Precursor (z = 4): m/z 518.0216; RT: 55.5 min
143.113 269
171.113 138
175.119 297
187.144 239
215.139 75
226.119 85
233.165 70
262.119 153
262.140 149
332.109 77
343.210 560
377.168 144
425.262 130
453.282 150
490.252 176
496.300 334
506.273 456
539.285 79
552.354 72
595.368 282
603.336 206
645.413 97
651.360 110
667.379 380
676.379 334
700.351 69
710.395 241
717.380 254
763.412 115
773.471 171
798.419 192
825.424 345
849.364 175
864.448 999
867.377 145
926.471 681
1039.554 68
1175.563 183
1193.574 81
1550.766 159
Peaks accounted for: y1 (175.12) | y3 (343.21) | y4 (506.27) | y6 (676.38) | y7 (763.41) | b7 (867.38) | b10 (1193.57) | b7-H2O (849.36) | b10-H2O (1175.56)
Interpretation: EDKNWGHVINLSGLYPAR [highly likely]
Mass error: +4.0 ppm
Backbone bonds with an ion: 7 of 17
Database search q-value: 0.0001
Order not fixed by the main ion series: E1-H7, V8-N10, G13-L14, P16-A17
Apparently also in the isolation window: AVFNLLDDK, charge 2, m/z 517.78; its peaks: b2 (171.11) | y2 (262.14) | y3 (377.17) | y4 (490.25) | y5 (603.34) | y6 (717.38) | y7 (864.45)

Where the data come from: Experimental condition: organism: Treponema phagedenis; material: cell pellet. Proteolysis was carried out with trypsin. Analysis was carried out on Q Exactive.